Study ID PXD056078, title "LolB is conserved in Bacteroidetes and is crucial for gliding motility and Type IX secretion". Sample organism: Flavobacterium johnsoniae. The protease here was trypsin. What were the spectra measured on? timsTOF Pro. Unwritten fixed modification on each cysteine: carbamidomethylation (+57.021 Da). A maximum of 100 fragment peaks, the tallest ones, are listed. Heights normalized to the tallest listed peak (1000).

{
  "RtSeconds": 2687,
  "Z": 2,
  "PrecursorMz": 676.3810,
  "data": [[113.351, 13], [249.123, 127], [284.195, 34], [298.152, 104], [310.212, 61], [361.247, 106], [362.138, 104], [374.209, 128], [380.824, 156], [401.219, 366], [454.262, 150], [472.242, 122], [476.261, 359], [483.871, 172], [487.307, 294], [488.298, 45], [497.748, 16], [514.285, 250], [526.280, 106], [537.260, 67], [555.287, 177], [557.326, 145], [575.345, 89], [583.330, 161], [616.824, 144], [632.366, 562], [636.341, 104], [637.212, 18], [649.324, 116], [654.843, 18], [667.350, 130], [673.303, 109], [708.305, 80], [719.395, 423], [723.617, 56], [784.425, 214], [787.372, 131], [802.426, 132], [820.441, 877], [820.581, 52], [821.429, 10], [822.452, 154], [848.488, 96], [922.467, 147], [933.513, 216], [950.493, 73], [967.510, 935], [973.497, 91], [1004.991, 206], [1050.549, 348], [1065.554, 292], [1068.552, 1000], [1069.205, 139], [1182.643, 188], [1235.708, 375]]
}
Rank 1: GILTFTSGVDLTK (prob. 99%)
Modifications: none
Precursor error: +5.9 ppm
Explained intensity: 46%
Bond coverage: 7 of 12
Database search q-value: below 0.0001
From protein: Fibronectin type III domain-containing protein (SAMN05444388_103164, A0A1M5KPS6)
Protein positions: 208-220
Protein's organism: Flavobacterium johnsoniae
Measured neutral mass: 1350.747 Da
Order taken from the database: G1-L3, V9-D10, L11-K13
Interpreted peaks: y10 1068.552; y9 967.510; y8 820.441; y6 632.366; y7 719.395; y10-H2O 1050.549; y5-H2O 557.326; y8-H2O 802.426; int TF 249.123; y3 361.247; b10-H2O 973.497; y5 575.345; y9-NH3 950.493; b3 284.195